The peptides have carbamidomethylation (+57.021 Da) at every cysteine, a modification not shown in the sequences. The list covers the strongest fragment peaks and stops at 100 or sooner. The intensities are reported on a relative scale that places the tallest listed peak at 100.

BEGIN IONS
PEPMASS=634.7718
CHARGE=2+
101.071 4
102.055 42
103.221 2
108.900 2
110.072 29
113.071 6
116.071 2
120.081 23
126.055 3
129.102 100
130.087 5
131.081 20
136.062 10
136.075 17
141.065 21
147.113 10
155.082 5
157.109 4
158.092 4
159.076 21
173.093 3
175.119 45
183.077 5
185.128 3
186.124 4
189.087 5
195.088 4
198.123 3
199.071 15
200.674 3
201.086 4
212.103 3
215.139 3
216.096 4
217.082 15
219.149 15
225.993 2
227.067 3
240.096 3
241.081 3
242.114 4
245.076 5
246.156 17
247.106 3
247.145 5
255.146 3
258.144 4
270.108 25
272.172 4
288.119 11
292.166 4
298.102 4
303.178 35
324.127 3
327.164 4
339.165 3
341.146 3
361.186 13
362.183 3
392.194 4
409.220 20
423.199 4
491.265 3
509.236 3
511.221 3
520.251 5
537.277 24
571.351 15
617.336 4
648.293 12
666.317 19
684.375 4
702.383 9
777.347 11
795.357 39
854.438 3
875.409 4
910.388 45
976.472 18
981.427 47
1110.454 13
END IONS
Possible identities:
#1 ASEADEEQYAR	99%
Modified residues: none
Precursor error: -2.1 ppm
Share of listed intensity explained: 54%
Measured neutral mass: 1267.529 Da
Order not shown by the fragments: A1-S2
Annotation:
mz,ion
175.119,y1
246.156,y2
409.220,y3
537.277,y4
666.317,y5
795.357,y6
910.388,y7
981.427,y8
159.076,b2
288.119,b3
157.109,y1-H2O
158.092,y1-NH3
392.194,y3-NH3
520.251,y4-NH3
777.347,y6-H2O
141.065,b2-H2O
270.108,b3-H2O
341.146,b4-H2O
131.081,a2
173.093,internal-EA-CO
183.077,internal-EA-H2O
189.087,internal-SE-CO
199.071,internal-SE-H2O
201.086,internal-EA
217.082,internal-SE
227.067,internal-DE-H2O
245.076,internal-DE
101.071,Imm-Q
102.055,Imm-E
136.075,Imm-Y

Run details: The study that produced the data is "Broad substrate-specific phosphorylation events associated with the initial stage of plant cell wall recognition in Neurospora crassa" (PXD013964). Sampled organism(s): Neurospora crassa. The sample: strain: FGSC 2489; genotype: wild type; medium: Vogel's salts, pre-grown on 2% sucrose; treatment: glucomannodextrins; dose: 2 mM; time: 2 minute. Protease used: trypsin. Note that the instrument was Q Exactive.